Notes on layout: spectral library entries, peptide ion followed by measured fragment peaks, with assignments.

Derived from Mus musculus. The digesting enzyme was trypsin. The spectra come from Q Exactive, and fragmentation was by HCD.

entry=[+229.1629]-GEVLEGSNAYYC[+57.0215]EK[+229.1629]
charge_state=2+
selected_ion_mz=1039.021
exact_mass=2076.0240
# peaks
100.097 2 / 136.076 7 "immonium Y" / 158.130 1 / 173.150 5 / 175.119 1 / 175.157 3 / 176.160 4 / 186.153 6
188.160 10 / 230.159 2 / 230.170 88 "intact tag" / 230.183 2 / 248.181 2 / 259.197 8 "a1" / 287.192 20 "b1" / 305.204 1
313.244 3 / 331.255 1 / 376.276 41 "y1" / 388.240 33 "a2" / 396.153 1 / 415.230 3 / 416.235 100 "b2" / 448.184 1
487.308 26 "a3" / 491.197 1 / 505.319 16 "y2" / 514.320 1 / 515.303 58 "b3" / 543.787 1 / 574.341 1 / 600.392 11 "a4"
605.352 1 / 628.387 40 "b4" / 648.324 1 "y3-17" / 662.353 1 / 664.345 1 / 665.349 32 "y3" / 667.344 1 / 727.109 1
729.434 8 "a5" / 757.430 31 "b5" / 758.150 1 / 814.450 12 "b6" / 828.412 26 "y4" / 847.457 1 / 873.487 5 "a7" / 883.471 2 "b7-18"
901.484 5 "b7" / 908.508 1 / 987.530 2 "a8" / 991.477 10 "y5" / 997.518 5 "b8-18" / 1015.526 13 "b8" / 1030.510 6 "prec-17^2+" / 1058.565 3 "a9"
1062.513 6 "y6" / 1063.511 6 "y6 iso1" / 1086.565 11 "b9" / 1101.167 1 / 1176.551 2 "y7" / 1177.556 2 "y7 iso1" / 1221.631 2 "a10" / 1249.628 7 "b10"
1263.590 4 "y8" / 1304.578 1 / 1320.612 14 "y9" / 1412.685 4 "b11" / 1431.646 2 "y10-18" / 1442.164 1 / 1449.641 4 "y10" / 1562.735 2 "y11"
1627.168 1 / 1797.930 1 / 1849.836 1 / 1903.896 2 / 1919.899 1 / 1920.908 7
Confidence: 99%

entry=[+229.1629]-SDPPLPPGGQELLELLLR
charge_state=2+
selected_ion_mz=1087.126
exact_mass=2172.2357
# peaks
158.092 1 "y1-17" / 175.119 4 "y1" / 175.156 2 / 176.160 2 / 183.149 1 / 186.153 1 / 188.160 2 / 199.181 1
230.170 16 "intact tag" / 243.134 1 "EL internal" / 289.207 6 "a1" / 292.129 1 / 299.192 1 / 310.140 1 "DPP internal" / 317.202 13 "b1" / 334.229 1
360.244 10 / 376.275 3 / 414.219 8 "b2-18" / 431.227 3 / 432.229 100 "b2" / 437.214 1 "PPGGQ internal" / 441.304 1 / 514.372 3 "y4"
529.283 2 "b3" / 566.256 2 "PPGGQE internal" / 626.334 2 "b4" / 653.338 1 / 669.895 1 / 679.342 2 / 711.424 5 "a5" / 717.919 4 "y13^2+"
718.420 5 "y13^2+ iso1" / 739.419 6 "b5" / 792.422 1 / 869.583 2 "y7" / 872.011 2 / 921.465 1 / 1240.721 2 "y11" / 1337.786 3 "y12"
1417.814 2 "y13-17" / 1418.811 2 "y13-17 iso1" / 1434.835 5 "y13" / 1435.835 7 "y13 iso1" / 1742.019 5 "y16" / 1743.025 9 "y16 iso1"
Confidence: 99%